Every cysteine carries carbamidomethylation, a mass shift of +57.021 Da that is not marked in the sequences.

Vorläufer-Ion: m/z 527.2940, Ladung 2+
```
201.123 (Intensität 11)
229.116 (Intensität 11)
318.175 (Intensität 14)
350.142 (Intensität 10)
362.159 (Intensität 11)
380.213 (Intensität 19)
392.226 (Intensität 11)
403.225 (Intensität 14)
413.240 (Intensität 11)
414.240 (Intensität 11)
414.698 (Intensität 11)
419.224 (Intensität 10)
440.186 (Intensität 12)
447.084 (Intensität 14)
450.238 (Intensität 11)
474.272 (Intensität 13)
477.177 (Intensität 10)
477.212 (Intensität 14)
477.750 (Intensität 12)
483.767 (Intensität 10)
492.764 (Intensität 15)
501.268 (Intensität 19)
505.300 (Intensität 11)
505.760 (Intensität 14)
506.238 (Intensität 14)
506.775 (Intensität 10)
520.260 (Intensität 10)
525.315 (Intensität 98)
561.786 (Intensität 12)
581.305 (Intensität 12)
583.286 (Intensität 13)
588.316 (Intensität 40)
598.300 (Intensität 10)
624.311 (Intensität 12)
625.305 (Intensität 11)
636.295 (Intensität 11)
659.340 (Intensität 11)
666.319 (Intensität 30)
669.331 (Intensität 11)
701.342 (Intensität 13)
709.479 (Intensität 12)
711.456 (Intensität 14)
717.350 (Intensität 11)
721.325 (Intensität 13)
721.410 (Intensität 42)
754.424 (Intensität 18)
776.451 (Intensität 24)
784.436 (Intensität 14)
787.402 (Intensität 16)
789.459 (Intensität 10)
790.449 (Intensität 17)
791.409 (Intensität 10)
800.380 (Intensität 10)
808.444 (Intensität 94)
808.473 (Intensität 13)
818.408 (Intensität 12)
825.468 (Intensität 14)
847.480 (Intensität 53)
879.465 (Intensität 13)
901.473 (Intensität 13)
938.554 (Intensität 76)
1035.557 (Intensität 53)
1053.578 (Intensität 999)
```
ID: DLSGRPVGPR, probability 0.90
Mods: none
Elemental formula: C44H76N16O14
Monoisotopic mass: 1052.5727 Da
Bonds covered: 4 of 9
Order not fixed by the main ion series: S3-R5, P6-P9
Assignments:
| m/z | ion |
|---|---|
| 1053.58 | precursor |
| 525.32 | y5 |
| 808.44 | y8-NH3 |
| 938.55 | y9 |
| 721.41 | y7-NH3 |
| 825.47 | y8 |
| 879.47 | b9 |
| 413.24 | y8^2 |
| 229.12 | b2 |
| 201.12 | a2 |

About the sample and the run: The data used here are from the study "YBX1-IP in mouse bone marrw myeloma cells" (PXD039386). Sample species: Mus musculus. Experimental condition: material: bone marrow myeloma cells; treatment: immunoprecipitation with anti-YBX1 antibody; extract: YBX1 immunoprecipitate, in-gel trypsin digest. Protease: trypsin. MS instrument: Q Exactive HF | fragmentation: CID.